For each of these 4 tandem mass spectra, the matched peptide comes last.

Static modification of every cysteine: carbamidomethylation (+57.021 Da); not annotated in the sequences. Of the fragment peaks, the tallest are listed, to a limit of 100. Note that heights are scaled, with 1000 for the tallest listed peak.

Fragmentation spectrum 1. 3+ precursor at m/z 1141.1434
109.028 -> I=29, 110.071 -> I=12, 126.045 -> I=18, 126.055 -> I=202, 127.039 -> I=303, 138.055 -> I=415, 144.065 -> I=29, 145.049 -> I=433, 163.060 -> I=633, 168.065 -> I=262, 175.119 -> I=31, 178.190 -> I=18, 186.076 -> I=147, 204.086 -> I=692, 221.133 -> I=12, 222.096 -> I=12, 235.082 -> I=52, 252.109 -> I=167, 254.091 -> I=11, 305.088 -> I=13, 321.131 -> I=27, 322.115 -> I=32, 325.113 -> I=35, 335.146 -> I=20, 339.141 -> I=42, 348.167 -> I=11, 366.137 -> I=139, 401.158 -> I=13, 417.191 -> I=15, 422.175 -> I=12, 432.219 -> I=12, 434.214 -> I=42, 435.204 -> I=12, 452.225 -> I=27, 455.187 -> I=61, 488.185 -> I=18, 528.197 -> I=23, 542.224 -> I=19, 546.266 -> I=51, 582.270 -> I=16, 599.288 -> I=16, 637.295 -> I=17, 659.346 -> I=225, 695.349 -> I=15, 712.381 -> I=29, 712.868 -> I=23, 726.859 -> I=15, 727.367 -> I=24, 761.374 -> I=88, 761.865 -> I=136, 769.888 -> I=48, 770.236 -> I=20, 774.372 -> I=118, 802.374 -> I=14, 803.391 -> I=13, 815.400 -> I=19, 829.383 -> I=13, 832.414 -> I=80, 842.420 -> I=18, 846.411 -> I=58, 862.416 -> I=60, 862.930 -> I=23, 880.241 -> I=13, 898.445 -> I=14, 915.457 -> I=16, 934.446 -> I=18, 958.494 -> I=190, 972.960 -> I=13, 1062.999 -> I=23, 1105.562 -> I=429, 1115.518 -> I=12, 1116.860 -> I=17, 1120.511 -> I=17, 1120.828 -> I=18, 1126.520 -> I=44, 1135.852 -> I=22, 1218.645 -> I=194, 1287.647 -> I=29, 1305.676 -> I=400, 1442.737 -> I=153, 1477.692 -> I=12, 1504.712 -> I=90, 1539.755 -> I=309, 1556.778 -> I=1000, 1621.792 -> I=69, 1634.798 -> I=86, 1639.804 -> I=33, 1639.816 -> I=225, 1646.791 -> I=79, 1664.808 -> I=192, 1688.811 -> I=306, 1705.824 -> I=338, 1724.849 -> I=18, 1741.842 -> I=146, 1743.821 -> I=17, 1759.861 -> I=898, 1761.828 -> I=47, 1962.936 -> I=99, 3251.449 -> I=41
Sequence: N(HexNAc2Hex9)HSIFLADINQER [0.90]
Error: -0.0 ppm
Intensity explained: 56%
Observed mass: 3420.408 Da
Fragment assignments: {"y_1": 175.119, "y_3": 432.219, "y_4": 546.266, "y_5": 659.346, "y_6": 774.372, "y_8": 958.494, "y_9": 1105.562, "y_10": 1218.645, "y_11": 1305.676, "y_12": 1442.737, "b_2": 252.109, "b_3": 339.141, "b_4": 452.225, "b_5": 599.288, "b_6": 712.381, "b_8": 898.445, "y_12-H2O++": 712.868, "b_2-NH3": 235.082, "b_3-H2O": 321.131, "b_3-NH3": 322.115, "b_4-H2O": 434.214, "b_5-NH3": 582.270, "b_6-NH3": 695.349, "oxonium HexNAc fragment": 138.055, "oxonium HexNAc fragment": 144.065, "oxonium HexNAc-2H2O": 168.065, "oxonium HexNAc-H2O": 186.076, "oxonium HexNAc": 204.086, "oxonium HexHexNAc": 366.137, "oxonium Hex2HexNAc": 528.197, "Y3++": 1062.999, "Y0": 1556.778, "Y1": 1759.861, "Y2": 1962.936, "imm(H)": 110.071}

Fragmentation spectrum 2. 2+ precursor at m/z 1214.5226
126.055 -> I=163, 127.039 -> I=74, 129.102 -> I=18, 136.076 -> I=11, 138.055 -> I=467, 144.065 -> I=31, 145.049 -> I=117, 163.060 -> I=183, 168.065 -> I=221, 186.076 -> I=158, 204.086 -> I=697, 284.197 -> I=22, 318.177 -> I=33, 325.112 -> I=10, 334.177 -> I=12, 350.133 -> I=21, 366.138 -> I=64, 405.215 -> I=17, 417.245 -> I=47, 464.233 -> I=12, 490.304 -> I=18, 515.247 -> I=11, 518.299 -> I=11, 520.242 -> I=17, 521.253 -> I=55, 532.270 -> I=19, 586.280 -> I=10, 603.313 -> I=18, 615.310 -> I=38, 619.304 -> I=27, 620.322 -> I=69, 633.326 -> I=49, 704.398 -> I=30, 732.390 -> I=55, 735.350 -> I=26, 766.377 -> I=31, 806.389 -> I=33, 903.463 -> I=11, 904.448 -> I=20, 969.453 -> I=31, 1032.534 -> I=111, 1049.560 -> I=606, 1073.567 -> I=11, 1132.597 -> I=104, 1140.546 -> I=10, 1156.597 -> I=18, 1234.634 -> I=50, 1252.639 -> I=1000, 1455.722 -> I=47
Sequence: LGIYADVGN(HexNAc2Hex6)K [0.90]
Error: -0.1 ppm
Intensity explained: 77%
Observed mass: 2427.031 Da
Fragment assignments: {"y_3": 318.177, "y_4": 417.245, "y_5": 532.270, "y_6": 603.313, "y_7": 766.377, "b_3": 284.197, "b_5": 518.299, "b_6": 633.326, "b_7": 732.390, "b_9": 903.463, "y_1-H2O": 129.102, "y_5-NH3": 515.247, "y_6-NH3": 586.280, "b_6-H2O": 615.310, "a_5": 490.304, "a_7": 704.398, "oxonium HexNAc fragment": 138.055, "oxonium HexNAc fragment": 144.065, "oxonium HexNAc-2H2O": 168.065, "oxonium HexNAc-H2O": 186.076, "oxonium HexNAc": 204.086, "oxonium HexHexNAc": 366.138, "Y0": 1049.560, "Y1": 1252.639, "Y2": 1455.722, "int GIY": 334.177, "int YAD": 350.133, "int GIYA": 405.215, "imm(Y)": 136.076}

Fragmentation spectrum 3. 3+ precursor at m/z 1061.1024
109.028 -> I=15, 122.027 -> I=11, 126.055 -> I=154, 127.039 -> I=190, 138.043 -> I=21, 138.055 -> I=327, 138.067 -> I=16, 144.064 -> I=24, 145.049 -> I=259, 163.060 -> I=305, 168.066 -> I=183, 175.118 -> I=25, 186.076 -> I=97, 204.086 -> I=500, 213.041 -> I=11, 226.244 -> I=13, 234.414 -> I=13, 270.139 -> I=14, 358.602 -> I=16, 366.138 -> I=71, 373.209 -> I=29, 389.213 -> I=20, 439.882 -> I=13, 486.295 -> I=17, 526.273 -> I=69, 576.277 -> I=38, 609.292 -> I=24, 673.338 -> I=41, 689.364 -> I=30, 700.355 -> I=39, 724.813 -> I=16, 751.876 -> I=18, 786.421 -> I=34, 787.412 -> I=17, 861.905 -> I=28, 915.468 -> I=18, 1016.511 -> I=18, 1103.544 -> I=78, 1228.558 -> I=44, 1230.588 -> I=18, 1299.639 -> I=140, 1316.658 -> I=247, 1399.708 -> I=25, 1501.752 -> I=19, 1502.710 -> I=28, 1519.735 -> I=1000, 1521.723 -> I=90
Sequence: VN(HexNAc2Hex9)STELFHVDR [0.90]
Error: -0.3 ppm
Intensity explained: 63%
Observed mass: 3180.285 Da
Fragment assignments: {"y_1": 175.118, "y_3": 389.213, "y_4": 526.273, "y_5": 673.338, "y_6": 786.421, "y_7": 915.468, "y_8": 1016.511, "y_9": 1103.544, "y_10++": 609.292, "oxonium HexNAc fragment": 138.055, "oxonium HexNAc fragment": 144.064, "oxonium HexNAc-2H2O": 168.066, "oxonium HexNAc-H2O": 186.076, "oxonium HexNAc": 204.086, "oxonium HexHexNAc": 366.138, "Y2++": 861.905, "Y0": 1316.658, "Y1": 1519.735}

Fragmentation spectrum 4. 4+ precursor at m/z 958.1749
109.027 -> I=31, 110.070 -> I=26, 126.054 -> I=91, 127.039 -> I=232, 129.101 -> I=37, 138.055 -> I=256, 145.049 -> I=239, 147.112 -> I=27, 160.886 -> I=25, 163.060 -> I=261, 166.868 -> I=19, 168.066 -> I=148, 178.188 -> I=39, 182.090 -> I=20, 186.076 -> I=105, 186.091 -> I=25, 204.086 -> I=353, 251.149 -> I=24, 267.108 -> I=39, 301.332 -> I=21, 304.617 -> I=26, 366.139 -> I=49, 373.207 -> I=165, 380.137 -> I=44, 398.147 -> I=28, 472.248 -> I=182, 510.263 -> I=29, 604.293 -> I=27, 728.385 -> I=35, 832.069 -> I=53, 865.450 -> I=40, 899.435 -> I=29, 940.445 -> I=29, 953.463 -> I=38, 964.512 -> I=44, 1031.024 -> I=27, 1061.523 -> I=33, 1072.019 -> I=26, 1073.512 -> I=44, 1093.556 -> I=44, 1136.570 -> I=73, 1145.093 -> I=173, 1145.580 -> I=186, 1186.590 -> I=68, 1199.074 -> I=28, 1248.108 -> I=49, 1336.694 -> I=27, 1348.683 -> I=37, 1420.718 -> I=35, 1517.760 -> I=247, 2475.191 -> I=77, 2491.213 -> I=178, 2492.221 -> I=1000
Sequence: IFDKN(HexNAc2Hex7)STFGSVEVHNLQPEK [0.90]
Error: -0.5 ppm
Intensity explained: 50%
Observed mass: 3828.670 Da
Fragment assignments: {"y_1": 147.112, "y_3": 373.207, "y_6": 728.385, "y_7": 865.450, "y_8": 964.512, "y_9": 1093.556, "y_12": 1336.694, "b_8": 953.463, "b_19++": 1072.019, "y_1-H2O": 129.101, "oxonium HexNAc fragment": 138.055, "oxonium HexNAc-2H2O": 168.066, "oxonium HexNAc-H2O": 186.076, "oxonium HexNAc": 204.086, "oxonium HexHexNAc": 366.139, "Y0++": 1145.093, "Y1": 2492.221, "imm(H)": 110.070}

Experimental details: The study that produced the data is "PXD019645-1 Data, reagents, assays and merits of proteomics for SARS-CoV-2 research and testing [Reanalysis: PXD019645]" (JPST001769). Cell line proteomes, likely fractionated for deep coverage and in part stable isotope labelled; LC-MS/MS on Orbitrap Fusion Lumos; reprocessed with MaxQuant. The peptides result from digestion with trypsin. Acquisition instrument: Orbitrap Fusion Lumos.